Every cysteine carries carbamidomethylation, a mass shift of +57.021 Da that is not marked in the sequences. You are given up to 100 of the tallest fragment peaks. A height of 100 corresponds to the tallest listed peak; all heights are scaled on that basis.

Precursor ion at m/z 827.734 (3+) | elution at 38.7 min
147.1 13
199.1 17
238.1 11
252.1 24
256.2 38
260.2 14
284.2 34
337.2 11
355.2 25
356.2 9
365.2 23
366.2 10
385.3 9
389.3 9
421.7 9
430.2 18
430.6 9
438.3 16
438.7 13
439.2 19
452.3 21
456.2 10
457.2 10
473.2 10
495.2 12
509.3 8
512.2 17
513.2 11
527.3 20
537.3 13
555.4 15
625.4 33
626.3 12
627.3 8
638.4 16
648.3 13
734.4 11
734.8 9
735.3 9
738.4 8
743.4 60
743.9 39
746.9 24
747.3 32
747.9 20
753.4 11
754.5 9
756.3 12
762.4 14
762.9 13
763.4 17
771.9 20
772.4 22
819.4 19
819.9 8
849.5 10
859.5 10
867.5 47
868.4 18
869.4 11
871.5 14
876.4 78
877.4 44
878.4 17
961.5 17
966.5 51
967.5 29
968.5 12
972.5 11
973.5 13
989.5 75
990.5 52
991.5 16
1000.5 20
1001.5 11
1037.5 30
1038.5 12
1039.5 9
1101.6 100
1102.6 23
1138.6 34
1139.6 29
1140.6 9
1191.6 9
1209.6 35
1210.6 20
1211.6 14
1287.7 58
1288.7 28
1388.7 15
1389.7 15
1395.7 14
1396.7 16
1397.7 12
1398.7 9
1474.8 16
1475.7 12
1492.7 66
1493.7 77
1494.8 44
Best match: GGHIPDANNIPWATAVNDADGTFK
Reliability: 99%
Mods: none
Calculated mass: 2480.1721 Da
Intensity explained: 42%
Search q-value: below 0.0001
Protein match: Sulfurtransferase (Nmar_0441, A9A5D8)
Residues the ladder does not order: G1-H3, P5-A7, G21-F23
Fragment ions: 147.1 y1, 252.1 b3, 284.2 y5²⁺, 337.2 a4, 365.2 b4, 438.7 b9²⁺, 452.3 y4, 495.2 b10²⁺, 638.4 y6, 648.3 b7, 734.4 a8, 747.3 y14²⁺, 753.4 y7, 762.4 b8, 849.5 y8-H2O, 867.5 y8, 868.4 y8+i, 876.4 b9, 877.4 b9+i, 961.5 a10, 966.5 y9, 967.5 y9+i, 972.5 b10-NH3, 989.5 b10, 990.5 b10+i, 1037.5 y10, 1038.5 y10+i, 1138.6 y11, 1139.6 y11+i, 1209.6 y12, 1210.6 y12+i, 1395.7 y13, 1492.7 y14

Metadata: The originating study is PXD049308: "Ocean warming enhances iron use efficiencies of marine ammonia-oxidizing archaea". The origin of the sample is Nitrosopumilus maritimus SCM1. The sample was digested using trypsin. Mass spectrometer: Orbitrap Fusion. Fragments were measured at unit resolution, so match them within 0.5 m/z.